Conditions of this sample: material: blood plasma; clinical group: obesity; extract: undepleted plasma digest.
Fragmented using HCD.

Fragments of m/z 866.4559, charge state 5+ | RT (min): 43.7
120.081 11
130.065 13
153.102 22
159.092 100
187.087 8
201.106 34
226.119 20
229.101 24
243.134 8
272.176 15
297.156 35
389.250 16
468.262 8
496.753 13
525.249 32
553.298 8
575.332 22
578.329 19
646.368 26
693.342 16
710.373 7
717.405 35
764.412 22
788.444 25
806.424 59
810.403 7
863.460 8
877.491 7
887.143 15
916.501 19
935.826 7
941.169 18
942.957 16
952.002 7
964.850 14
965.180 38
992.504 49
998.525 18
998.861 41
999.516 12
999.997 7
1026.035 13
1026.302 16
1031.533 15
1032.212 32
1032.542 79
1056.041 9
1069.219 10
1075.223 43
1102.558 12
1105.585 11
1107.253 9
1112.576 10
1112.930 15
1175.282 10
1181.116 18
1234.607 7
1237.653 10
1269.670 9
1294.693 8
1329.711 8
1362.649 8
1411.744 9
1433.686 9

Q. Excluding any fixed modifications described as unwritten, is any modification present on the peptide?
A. No, there is none to report.

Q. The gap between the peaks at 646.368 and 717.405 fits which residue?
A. The match is alanine (A): gap 71.037, residue mass 71.037.

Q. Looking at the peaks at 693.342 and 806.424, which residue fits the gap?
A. The interval measures 113.082 and matches leucine or isoleucine (L/I), residue mass 113.084.

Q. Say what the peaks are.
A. y3 = 389.250; y4 = 575.332; y5 = 646.368; y6 = 717.405; y7 = 788.444; y8 = 916.501; y9 = 1031.533; y10 = 1102.558; y12 = 1362.649; y13 = 1433.686; y17^2+ = 942.957; y19^2+ = 1056.041; y20^2+ = 1112.576; y21^2+ = 1181.116; y22^2+ = 1237.653; y24^2+ = 1329.711; y25^3+ = 941.169; y26^3+ = 964.850; y27^3+ = 998.525; y28^3+ = 1032.212; y29^3+ = 1075.223; y30^3+ = 1112.930; b2 = 229.101; b5 = 525.249; b7 = 693.342; b8 = 806.424; b9 = 992.504; b10 = 1105.585; b28^3+ = 1032.542; a2 = 201.106; int. PQ = 226.119; int. IE = 243.134; int. PQA = 297.156; int. PALW = 468.262; int. PQAPAL = 578.329; imm W = 159.092; y26^3+ 13C = 965.180; y27^3+ 13C = 998.861

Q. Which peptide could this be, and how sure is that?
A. PMPQAPALWIETTAYALLHLLLHEGKAEMADQAAAWLTR
Probability correct: 99%

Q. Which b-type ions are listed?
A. b2, b5, b7, b8, b9, b10 and b28.

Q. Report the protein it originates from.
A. Complement C4-B (C4B, P0C0L5), residues 1253 to 1291.

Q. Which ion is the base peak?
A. Peak m/z 159.092 -> imm W: the immonium ion of tryptophan.